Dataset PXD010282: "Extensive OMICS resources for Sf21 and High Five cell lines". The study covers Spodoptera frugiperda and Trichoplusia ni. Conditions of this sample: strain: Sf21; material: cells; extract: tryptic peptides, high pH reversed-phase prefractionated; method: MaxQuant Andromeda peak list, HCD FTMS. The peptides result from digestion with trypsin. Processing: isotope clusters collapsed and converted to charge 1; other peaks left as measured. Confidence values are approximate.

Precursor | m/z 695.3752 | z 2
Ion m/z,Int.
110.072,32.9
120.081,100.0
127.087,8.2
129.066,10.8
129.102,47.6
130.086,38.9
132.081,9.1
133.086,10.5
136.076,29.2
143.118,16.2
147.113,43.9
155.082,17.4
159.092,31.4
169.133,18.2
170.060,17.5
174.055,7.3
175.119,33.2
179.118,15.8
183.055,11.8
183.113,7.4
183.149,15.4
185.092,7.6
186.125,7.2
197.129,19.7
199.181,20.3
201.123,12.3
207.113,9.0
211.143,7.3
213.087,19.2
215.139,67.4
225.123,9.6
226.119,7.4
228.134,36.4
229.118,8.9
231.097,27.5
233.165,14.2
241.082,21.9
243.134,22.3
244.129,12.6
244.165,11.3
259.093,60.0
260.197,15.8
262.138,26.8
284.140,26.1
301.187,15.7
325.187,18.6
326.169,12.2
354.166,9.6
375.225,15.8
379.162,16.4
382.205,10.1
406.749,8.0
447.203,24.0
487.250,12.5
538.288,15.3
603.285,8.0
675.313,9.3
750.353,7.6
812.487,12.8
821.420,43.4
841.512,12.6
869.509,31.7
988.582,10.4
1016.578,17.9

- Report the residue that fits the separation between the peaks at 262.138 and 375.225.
  The gap equals 113.087 and corresponds to leucine or isoleucine (L/I), which has a residue mass of 113.084.

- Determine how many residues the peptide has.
  11 amino acid residues.

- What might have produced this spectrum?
  - EILNVPWYLDK, probability 99%

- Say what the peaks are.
  129.102 = y1-18; 130.086 = y1-17; 136.076 = immonium Y; 147.113 = y1; 159.092 = immonium W; 215.139 = a2; 225.123 = b2-18; 243.134 = b2; 244.129 = y2-18; 262.138 = y2; 375.225 = y3; 447.203 = internal PWY; 538.288 = y4; 675.313 = internal PWYLD; 821.420 = y6

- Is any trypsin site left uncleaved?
  No, none.